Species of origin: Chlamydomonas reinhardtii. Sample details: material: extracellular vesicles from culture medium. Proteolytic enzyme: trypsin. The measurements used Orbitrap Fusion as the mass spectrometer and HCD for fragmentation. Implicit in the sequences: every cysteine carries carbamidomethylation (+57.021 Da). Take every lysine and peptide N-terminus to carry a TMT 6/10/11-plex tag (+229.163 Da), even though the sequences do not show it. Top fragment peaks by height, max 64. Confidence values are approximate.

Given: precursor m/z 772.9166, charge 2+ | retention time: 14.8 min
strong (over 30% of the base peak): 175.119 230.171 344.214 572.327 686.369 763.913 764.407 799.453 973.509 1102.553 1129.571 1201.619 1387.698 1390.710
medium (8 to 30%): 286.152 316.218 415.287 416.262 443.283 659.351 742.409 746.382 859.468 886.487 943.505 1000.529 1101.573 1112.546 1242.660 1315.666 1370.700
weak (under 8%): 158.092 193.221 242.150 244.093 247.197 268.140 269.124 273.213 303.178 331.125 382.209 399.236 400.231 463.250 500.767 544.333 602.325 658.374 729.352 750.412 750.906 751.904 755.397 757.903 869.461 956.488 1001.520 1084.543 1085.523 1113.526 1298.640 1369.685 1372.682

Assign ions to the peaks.
175.119 = y(1) +R, 303.178 = y(2) +Q, 416.262 = y(3) +L, 602.325 = y(5) +GE, 659.351 = y(6) +G, 746.382 = y(7) +S, 859.468 = y(8) +L, 973.509 = y(9) +N, 1102.553 = y(10) +E, 1201.619 = y(11) +V, 344.214 = b(1) +N, 443.283 = b(2) +V, 572.327 = b(3) +E, 686.369 = b(4) +N, 799.453 = b(5) +L, 886.487 = b(6) +S, 943.505 = b(7) +G, 1000.529 = b(8) +G, 1129.571 = b(9) +E, 1242.660 = b(10) +L, 158.092 = y(1)-NH3, 286.152 = y(2)-NH3, 399.236 = y(3)-NH3, 729.352 = y(7)-NH3, 956.488 = y(9)-NH3, 1084.543 = y(10)-H2O, 1085.523 = y(10)-NH3, 869.461 = b(6)-NH3, 1112.546 = b(9)-NH3, 316.218 = a(1), 415.287 = a(2), 544.333 = a(3), 658.374 = a(4), 1101.573 = a(9), 763.913 = precursor-H2O^2+, 764.407 = precursor-NH3^2+, 242.150 = LQ internal, 244.093 = EN internal, 331.125 = SGGE internal, 230.171 = tag ion

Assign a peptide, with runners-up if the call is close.
NVENLSGGELQR
Estimated probability: 99%

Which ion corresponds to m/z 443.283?
You are looking at b(2) at m/z 443.283, which corresponds to the first 2 residues (NV), charge 1+.

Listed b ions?
b1, b2, b3, b4, b5, b6, b7, b8, b9 and b10.

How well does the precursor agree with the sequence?
Error in ppm: +1.9 (calculated m/z 772.9151).

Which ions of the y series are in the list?
y1, y2, y3, y5, y6, y7, y8, y9, y10 and y11.